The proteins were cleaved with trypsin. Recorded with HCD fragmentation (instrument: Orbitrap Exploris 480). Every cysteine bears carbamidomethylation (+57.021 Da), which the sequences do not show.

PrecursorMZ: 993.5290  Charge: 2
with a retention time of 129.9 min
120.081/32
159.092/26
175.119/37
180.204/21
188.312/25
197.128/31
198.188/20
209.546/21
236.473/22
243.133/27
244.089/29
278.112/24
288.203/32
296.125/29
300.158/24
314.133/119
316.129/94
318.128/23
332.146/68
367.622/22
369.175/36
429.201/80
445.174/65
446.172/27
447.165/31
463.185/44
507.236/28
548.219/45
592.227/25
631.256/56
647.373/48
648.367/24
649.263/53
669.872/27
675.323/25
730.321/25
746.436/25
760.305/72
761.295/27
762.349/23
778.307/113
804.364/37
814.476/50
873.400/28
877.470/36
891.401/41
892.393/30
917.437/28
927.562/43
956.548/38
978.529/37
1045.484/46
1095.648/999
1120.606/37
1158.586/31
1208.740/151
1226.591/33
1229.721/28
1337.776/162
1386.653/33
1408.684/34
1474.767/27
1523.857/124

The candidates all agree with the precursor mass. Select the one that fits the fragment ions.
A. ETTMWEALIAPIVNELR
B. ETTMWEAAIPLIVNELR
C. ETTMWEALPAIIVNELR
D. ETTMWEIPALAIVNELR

D. Number of matched b and y ions: 9 for A, 9 for B, 10 for C and 12 for D.

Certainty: 90%
Ion assignments: y1 (175.119); y2 (288.203); y7 (814.476); y8 (927.562); y10 (1095.648); y11 (1208.740); y12 (1337.776); y13 (1523.857); b3 (332.146); b4 (463.185); b5 (649.263); b6 (778.307); b3-H2O (314.133); b4-H2O (445.174); b5-H2O (631.256); int(EI) (243.133); int(WE) (316.129); int(MW) (318.128); int(TMWE) (548.219); W immonium (159.092)